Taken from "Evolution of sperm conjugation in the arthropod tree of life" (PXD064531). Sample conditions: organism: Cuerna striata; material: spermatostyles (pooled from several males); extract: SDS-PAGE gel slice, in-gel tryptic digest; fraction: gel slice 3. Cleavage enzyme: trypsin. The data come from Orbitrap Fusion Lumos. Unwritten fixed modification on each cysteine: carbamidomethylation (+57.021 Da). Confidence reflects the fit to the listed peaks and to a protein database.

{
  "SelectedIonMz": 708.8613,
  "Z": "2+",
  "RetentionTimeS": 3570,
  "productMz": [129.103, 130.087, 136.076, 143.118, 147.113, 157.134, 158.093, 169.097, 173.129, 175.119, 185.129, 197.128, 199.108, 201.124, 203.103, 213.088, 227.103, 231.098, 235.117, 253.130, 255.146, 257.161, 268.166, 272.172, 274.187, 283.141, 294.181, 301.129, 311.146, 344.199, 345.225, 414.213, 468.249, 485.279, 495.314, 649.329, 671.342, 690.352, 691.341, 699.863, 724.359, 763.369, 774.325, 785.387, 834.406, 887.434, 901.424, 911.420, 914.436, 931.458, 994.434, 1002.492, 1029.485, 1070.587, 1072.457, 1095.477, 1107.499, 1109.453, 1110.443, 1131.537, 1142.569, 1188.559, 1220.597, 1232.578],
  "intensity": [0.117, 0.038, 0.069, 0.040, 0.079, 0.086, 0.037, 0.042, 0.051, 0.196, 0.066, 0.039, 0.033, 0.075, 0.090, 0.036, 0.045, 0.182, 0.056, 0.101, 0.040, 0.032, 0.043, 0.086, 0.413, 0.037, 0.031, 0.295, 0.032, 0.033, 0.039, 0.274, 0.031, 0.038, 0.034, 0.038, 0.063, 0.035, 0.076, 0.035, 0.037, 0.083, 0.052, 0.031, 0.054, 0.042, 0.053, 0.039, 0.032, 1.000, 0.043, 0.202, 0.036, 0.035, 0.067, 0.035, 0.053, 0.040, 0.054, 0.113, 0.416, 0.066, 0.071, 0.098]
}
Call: ALTEAPANLM[Dioxidation]TPR
Match confidence: highly likely
Modified residues: dioxidation on M10 | Elemental formula: C59H101N17O21S | Calculated monoisotopic mass: 1415.7079 Da | Mass error: +0.1 ppm | Share of listed intensity explained: 37% | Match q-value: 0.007 | Precursor neutral mass: 1415.708 Da | Order not fixed by the main ion series: A1-L2, L9-T11
Peaks accounted for: y8+ at 931.458, y9+ at 1002.492, y1+ at 175.119, y10+ at 1131.537, y11+ at 1232.578, a2+ at 157.134, y2+ at 272.172, y6+ at 763.369, b2+ at 185.129, y7+ at 834.406, b3-H2O+ at 268.166, y2-NH3+ at 255.146, y5+ at 649.329, y1-NH3+ at 158.093, y8-NH3+ at 914.436, b5-H2O+ at 468.249